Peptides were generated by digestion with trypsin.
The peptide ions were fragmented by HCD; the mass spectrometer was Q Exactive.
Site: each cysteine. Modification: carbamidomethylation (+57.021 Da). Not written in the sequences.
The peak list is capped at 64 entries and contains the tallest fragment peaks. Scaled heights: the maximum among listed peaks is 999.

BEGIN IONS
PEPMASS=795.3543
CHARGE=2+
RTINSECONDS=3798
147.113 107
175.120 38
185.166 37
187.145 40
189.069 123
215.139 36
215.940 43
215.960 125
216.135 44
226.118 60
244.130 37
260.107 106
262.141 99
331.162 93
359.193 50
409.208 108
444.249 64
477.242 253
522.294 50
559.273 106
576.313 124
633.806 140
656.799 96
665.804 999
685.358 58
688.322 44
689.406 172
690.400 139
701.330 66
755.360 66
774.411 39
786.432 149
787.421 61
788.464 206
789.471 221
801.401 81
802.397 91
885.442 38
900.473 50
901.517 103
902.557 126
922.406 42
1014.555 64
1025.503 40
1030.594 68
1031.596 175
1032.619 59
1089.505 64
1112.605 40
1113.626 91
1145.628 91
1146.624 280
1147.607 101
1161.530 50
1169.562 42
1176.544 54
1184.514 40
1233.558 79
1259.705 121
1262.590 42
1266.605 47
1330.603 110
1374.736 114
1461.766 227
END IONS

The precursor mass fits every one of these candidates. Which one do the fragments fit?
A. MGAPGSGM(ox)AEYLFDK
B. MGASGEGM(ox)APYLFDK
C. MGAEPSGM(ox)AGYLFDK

Choice A, MGAPGSGM(ox)AEYLFDK.

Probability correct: 0.99
Peaks accounted for: y1 147.113 | b2 189.069 | internal GAP 226.118 | y2-H2O 244.130 | b3 260.107 | y2 262.141 | y3 409.208 | y4 522.294 | y12-CH4SO++ 633.806 | y12-H2O++ 656.799 | y12++ 665.804 | y5 685.358 | y13++ 701.330 | y7 885.442 | y9-CH4SO 1025.503 | y9 1089.505 | y10 1176.544 | y11 1233.558 | y12-CH4SO 1266.605 | y12 1330.603
Likely interfering peptide: KSDIDEIVLVGGSTR/2 at m/z 794.93, with y1 175.120 | b2 216.135 | b3 331.162 | b4 444.249 | y5 477.242 | b5 559.273 | y6 576.313 | b6 688.322 | y8 788.464 | b7 801.401 | b8 900.473 | y10 1030.594 | y11 1145.628